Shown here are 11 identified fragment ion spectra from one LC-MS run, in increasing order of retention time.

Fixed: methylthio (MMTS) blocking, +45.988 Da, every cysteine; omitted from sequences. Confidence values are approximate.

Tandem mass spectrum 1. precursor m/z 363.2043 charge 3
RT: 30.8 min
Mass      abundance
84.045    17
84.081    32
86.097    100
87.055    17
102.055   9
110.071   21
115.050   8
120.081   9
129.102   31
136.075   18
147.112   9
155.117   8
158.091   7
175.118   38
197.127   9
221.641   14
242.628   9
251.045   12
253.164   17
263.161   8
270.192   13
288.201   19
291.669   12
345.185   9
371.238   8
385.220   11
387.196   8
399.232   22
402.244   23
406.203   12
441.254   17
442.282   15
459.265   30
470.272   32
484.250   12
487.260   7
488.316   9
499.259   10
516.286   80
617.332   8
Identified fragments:
mz,ion
175.12,y1 +R
288.20,y2 +L
402.24,y3 +N
459.27,y4 +G
516.29,y5 +G
617.33,y6 +T
487.26,y9^2 +REA
270.19,b2 +IR
399.23,b3 +E
470.27,b4 +A
158.09,y1-NH3
385.22,y3-NH3
441.25,y4-H2O
499.26,y5-NH3
253.16,b2-NH3
371.24,a3
115.05,internal-GG
84.05,Imm-E-H2O
86.10,Imm-L/I
87.06,Imm-N
102.06,Imm-E
Peptide candidates:
  IREATGGNLR with an M+1 precursor (confidence 90%)
  RIGNLQSGSR (confidence 5%)
The evidence is split between these peptides.
Intensity explained: 66%
Backbone bonds with an ion: 9 of 9
Measured neutral mass: 1086.591 Da (M+1 peak)

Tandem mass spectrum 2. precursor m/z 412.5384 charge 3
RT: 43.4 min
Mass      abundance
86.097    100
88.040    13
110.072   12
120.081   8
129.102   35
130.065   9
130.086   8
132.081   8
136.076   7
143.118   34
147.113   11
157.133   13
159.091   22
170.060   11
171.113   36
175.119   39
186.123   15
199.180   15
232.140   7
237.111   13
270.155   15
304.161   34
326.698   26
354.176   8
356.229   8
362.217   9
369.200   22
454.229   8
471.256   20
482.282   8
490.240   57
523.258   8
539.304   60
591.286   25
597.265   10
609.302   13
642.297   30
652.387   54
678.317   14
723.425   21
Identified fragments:
mz,ion
175.12,y1 +R
304.16,y2 +E
490.24,y3 +W
591.29,y4 +T
678.32,y5 +S
356.23,b3 +KLN
471.26,b4 +D
237.11,y3-NH3^2
454.23,b4-NH3
86.10,Imm-L/I
88.04,Imm-D
159.09,Imm-W
Peptide candidates:
  KLNDSSTWER (confidence 99%)
Mass error: -0.7 ppm
Intensity explained: 41%
Backbone bonds with an ion: 7 of 9
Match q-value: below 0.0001
Measured neutral mass: 1234.593 Da
Probably mixed in: VALGIHGR/2 at m/z 411.75, with b2 171.11, y2 232.14, y3 369.20, y4 482.28, y5 539.30, y6 652.39, y7 723.43

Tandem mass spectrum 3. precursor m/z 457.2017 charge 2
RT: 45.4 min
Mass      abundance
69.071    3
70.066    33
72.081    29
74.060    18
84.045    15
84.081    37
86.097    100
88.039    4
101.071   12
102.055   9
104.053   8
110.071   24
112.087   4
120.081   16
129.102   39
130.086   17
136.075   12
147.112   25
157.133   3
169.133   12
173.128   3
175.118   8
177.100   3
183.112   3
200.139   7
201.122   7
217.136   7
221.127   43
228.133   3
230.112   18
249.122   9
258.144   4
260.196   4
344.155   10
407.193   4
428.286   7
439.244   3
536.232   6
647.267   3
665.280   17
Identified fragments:
mz,ion
147.11,y1 +K
407.19,y3 +ME
536.23,y4 +E
665.28,y5 +E
249.12,b2 +TF
129.10,y1-H2O
130.09,y1-NH3
258.14,y2-H2O
647.27,y5-H2O
74.06,a1
221.13,a2
84.05,Imm-E-H2O
84.08,Imm-K-NH3
102.06,Imm-E
104.05,Imm-M
120.08,Imm-F
Peptide candidates:
  TFEEMEK (confidence 99%)
Mass error: -1.1 ppm
Intensity explained: 46%
Backbone bonds with an ion: 4 of 6
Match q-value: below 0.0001
Measured neutral mass: 912.389 Da

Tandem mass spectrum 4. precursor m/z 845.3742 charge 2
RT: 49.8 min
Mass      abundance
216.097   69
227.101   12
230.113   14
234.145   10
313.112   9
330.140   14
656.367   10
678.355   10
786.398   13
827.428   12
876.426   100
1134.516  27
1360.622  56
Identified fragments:
mz,ion
234.15,y2 +SK
876.43,y8
1134.52,y10 +EE
1360.62,y12 +PE
216.10,b2 +TN
330.14,b3 +N
313.11,b3-NH3
227.10,internal-PE
Peptide candidates:
  TNNPEEEPETLDSSK (confidence 90%)
Mass error: -2.3 ppm
Intensity explained: 83%
Backbone bonds with an ion: 5 of 14
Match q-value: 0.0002
Measured neutral mass: 1688.734 Da

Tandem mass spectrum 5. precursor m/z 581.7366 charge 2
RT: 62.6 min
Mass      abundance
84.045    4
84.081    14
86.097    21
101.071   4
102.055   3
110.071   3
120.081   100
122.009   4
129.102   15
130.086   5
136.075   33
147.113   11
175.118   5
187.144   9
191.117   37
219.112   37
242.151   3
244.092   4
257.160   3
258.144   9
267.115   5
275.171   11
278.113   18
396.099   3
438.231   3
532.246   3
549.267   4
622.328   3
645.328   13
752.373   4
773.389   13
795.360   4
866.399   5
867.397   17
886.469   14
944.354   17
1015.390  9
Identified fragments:
mz,ion
147.11,y1 +K
275.17,y2 +Q
438.23,y3 +Y
795.36,y6 +NDQ
944.35,y7 +C
1015.39,y8 +A
219.11,b2 +FA
129.10,y1-H2O
130.09,y1-NH3
257.16,y2-H2O
258.14,y2-NH3
549.27,y4-NH3
191.12,a2
244.09,internal-DQ
84.05,Imm-Q-NH3
84.08,Imm-K-NH3
101.07,Imm-Q
120.08,Imm-F
136.08,Imm-Y
Peptide candidates:
  FACNDQYQK (confidence 99%)
Mass error: +0.3 ppm
Intensity explained: 69%
Backbone bonds with an ion: 6 of 8
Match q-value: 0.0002
Measured neutral mass: 1161.459 Da

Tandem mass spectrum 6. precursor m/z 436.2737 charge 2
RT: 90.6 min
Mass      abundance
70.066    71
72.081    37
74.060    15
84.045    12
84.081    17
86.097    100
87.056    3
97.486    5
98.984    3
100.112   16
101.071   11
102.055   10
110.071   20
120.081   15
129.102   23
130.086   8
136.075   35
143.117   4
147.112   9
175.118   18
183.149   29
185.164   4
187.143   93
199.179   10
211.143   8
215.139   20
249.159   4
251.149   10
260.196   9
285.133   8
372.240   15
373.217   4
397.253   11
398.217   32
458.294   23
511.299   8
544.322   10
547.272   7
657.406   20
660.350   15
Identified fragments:
mz,ion
147.11,y1 +K
260.20,y2 +I
397.25,y3 +H
544.32,y4 +F
657.41,y5 +L
215.14,b2 +TL
129.10,y1-H2O
130.09,y1-NH3
74.06,a1
187.14,a2
251.15,internal-HI
285.13,internal-FH
398.22,internal-LFH
511.30,internal-LLFH
84.08,Imm-K-NH3
86.10,Imm-L/I
110.07,Imm-H
120.08,Imm-F
Peptide candidates:
  TLLFHIK (confidence 99%)
Mass error: +0.1 ppm
Intensity explained: 55%
Backbone bonds with an ion: 5 of 6
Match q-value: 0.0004
Measured neutral mass: 870.533 Da

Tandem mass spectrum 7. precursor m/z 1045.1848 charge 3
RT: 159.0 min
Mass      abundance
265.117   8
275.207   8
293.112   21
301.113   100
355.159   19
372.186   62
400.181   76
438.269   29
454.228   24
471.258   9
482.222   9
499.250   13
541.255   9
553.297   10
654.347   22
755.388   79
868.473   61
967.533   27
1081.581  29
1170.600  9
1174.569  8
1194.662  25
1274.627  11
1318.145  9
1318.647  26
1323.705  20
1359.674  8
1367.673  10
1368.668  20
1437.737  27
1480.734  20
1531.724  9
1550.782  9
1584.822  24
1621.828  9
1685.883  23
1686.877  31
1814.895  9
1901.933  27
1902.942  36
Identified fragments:
mz,ion
275.21,y2 +KK
438.27,y3 +Y
553.30,y4 +D
654.35,y5 +T
755.39,y6 +T
868.47,y7 +I
967.53,y8 +V
1081.58,y9 +N
1194.66,y10 +L
1323.71,y11 +E
1437.74,y12 +N
1584.82,y13 +F
1685.88,y14 +T
1814.90,y15 +E
1901.93,y16 +S
1174.57,y20^2
1274.63,y22^2 +SL
1318.15,y23^2 +S
1367.67,y24^2 +V
301.11,b3 +GEN
400.18,b4 +V
499.25,b5 +V
482.22,b5-NH3
372.19,a4
471.26,a5
1318.65,y23^2 iso1
1686.88,y14 iso1
1902.94,y16 iso1
Peptide candidates:
  GENVVSSLGNFQSETFNELNVITTDYKK (confidence 99%)
Mass error: +2.4 ppm
Intensity explained: 83%
Backbone bonds with an ion: 20 of 27
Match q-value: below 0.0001
Measured neutral mass: 3132.533 Da

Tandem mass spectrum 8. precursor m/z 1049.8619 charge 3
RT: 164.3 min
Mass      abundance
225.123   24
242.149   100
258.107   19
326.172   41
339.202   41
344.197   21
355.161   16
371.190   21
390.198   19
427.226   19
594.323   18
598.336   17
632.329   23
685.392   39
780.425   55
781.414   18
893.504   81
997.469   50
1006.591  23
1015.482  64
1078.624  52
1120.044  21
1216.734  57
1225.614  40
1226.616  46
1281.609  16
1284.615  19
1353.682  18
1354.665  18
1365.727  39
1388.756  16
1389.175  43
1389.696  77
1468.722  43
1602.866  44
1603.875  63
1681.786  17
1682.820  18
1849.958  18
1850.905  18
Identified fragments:
mz,ion
594.32,y5
780.43,y7 +SV
893.50,y8 +L
1006.59,y9 +I
1216.73,y11 +PL
1365.73,y12 +C
598.34,b5
1015.48,b9
1225.61,b11 +PI
1353.68,b12 +Q
225.12,y4-NH3^2
997.47,b9-H2O
339.20,internal-PIQ
1226.62,b11 iso1
Peptide candidates:
  HLSIFNSESPIQLSNDCPLILSVQYVGK (confidence 90%)
Mass error: -4.5 ppm
Intensity explained: 41%
Backbone bonds with an ion: 10 of 27
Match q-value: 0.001
Measured neutral mass: 3146.564 Da

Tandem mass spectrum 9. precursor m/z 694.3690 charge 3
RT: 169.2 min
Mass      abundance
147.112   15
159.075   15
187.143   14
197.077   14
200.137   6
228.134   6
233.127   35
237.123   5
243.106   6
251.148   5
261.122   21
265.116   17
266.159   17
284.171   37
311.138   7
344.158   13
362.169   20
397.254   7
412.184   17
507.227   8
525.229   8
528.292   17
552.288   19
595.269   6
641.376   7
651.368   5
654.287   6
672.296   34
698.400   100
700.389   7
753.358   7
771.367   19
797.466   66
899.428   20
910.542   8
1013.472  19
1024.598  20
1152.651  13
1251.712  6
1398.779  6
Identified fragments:
mz,ion
147.11,y1 +K
284.17,y2 +H
397.25,y3 +L
528.29,y4 +M
641.38,y5 +I
698.40,y6 +G
797.47,y7 +V
910.54,y8 +L
1024.60,y9 +N
1152.65,y10 +Q
1251.71,y11 +V
1398.78,y12 +F
159.08,b2 +AS
266.16,y2-H2O
228.13,a3
233.13,internal-PY-CO
237.12,internal-YT-CO
243.11,internal-QN
251.15,internal-LH
261.12,internal-PY
265.12,internal-YT
311.14,internal-YF
344.16,internal-PYT-H2O
362.17,internal-PYT
412.18,internal-TYF
525.23,internal-PYTY
672.30,internal-PYTYF
771.37,internal-PYTYFV
Peptide candidates:
  ASPYTYFVQNLVGIMLHK (confidence 99%)
Mass error: +1.7 ppm
Intensity explained: 81%
Backbone bonds with an ion: 13 of 17
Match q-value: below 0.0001
Measured neutral mass: 2080.085 Da

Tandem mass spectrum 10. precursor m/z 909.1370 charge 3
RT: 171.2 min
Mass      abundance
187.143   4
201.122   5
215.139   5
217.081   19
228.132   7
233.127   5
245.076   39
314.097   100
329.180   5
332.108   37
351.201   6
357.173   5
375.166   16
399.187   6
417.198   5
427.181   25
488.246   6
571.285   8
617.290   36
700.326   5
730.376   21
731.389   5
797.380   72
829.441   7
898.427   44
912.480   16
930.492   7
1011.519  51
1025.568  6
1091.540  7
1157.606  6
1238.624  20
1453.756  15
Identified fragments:
mz,ion
351.20,y3 +GFK
571.29,y5 +GY
700.33,y6 +E
797.38,y7 +P
898.43,y8 +T
1011.52,y9 +L
245.08,b2 +DE
332.11,b3 +S
314.10,b3-H2O
427.18,b4-H2O
217.08,a2
187.14,internal-TL-CO
201.12,internal-SI
215.14,internal-TL
228.13,internal-NL
329.18,internal-TLN
357.17,internal-NLE
375.17,internal-PYN
488.25,internal-IPYN
617.29,internal-PYNLE
730.38,internal-PYNLEI
Peptide candidates:
  DESIPYNLEIVTLNILTPEGYGFK (confidence 90%)
Mass error: -0.2 ppm
Intensity explained: 83%
Backbone bonds with an ion: 8 of 23
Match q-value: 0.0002
Measured neutral mass: 2724.389 Da

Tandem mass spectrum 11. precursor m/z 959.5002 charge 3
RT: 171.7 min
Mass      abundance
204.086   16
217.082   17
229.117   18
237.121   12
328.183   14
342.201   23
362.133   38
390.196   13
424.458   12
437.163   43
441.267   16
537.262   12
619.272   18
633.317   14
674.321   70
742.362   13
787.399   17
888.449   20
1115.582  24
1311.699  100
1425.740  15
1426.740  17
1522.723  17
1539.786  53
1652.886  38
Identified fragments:
mz,ion
390.20,y4
537.26,y5 +F
674.32,y6 +H
787.40,y7 +I
888.45,y8 +T
1115.58,y10 +NL
1311.70,y12 +PV
1425.74,y13 +N
1539.79,y14 +N
1652.89,y15 +I
217.08,b2 +DT
437.16,b4 +YG
362.13,b3-H2O
229.12,internal-LD
328.18,internal-DIV
342.20,internal-ILD
441.27,internal-LDIV
1426.74,y13 iso1
Peptide candidates:
  DTYGFSILDIVINNPVNLTIHFGGEK (confidence 90%)
Mass error: +1.1 ppm
Intensity explained: 84%
Backbone bonds with an ion: 12 of 25
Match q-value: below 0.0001
Measured neutral mass: 2875.479 Da

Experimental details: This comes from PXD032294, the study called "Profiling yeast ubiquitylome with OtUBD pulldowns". Species sampled: Saccharomyces cerevisiae. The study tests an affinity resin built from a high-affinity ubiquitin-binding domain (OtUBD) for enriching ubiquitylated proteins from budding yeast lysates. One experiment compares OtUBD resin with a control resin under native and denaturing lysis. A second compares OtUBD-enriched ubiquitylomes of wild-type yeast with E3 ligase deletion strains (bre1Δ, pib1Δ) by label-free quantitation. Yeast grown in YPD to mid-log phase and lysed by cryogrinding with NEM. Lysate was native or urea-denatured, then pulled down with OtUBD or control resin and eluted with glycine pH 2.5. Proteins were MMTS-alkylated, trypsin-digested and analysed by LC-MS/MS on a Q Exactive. Recorded for this sample: material: whole cell lysate, affinity pulldown eluate; medium: YPD; time: mid-exponential phase. Proteins were subjected to digestion with trypsin. Spectrometer: Q Exactive.